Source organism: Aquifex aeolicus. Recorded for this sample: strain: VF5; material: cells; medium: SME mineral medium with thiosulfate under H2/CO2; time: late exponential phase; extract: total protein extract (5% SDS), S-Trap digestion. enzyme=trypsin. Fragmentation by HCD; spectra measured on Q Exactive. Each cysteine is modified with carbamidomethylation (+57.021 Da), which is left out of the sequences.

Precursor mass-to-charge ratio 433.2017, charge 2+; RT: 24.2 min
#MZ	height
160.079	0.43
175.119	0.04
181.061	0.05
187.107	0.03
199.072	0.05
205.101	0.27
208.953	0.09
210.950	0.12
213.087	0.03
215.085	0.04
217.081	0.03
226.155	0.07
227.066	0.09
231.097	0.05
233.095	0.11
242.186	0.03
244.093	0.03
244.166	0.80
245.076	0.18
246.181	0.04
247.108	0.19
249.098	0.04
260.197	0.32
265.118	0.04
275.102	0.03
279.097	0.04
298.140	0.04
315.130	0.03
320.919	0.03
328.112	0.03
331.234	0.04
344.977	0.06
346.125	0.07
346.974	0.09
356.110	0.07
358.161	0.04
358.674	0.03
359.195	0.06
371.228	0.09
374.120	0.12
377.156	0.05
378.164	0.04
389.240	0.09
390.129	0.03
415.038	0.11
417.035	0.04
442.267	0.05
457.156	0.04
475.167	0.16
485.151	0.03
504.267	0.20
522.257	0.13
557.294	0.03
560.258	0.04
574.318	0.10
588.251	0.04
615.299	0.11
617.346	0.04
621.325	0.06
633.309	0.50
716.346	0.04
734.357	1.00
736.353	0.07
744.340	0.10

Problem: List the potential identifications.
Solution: MTEDELK
Match confidence: firm

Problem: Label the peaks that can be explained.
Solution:
205.101  a2
215.085  b2-H2O
233.095  b2
242.186  y2-H2O
260.197  y2
328.112  int(TED-H2O)
346.125  int(TED)
356.110  int(EDE-H2O)
358.161  int(DEL)
358.674  y6-H2O++
371.228  y3-H2O
374.120  int(EDE)
389.240  y3
475.167  int(TEDE)
504.267  y4
615.299  y5-H2O
633.309  y5
716.346  y6-H2O
734.357  y6

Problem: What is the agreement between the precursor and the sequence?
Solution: We calculate m/z 433.2022, so the error is -1.2 ppm.

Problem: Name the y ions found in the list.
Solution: y2, y3, y4, y5 and y6.

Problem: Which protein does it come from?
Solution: DNA-directed RNA polymerase subunit alpha (rpoA, O66483), residues 279 to 285.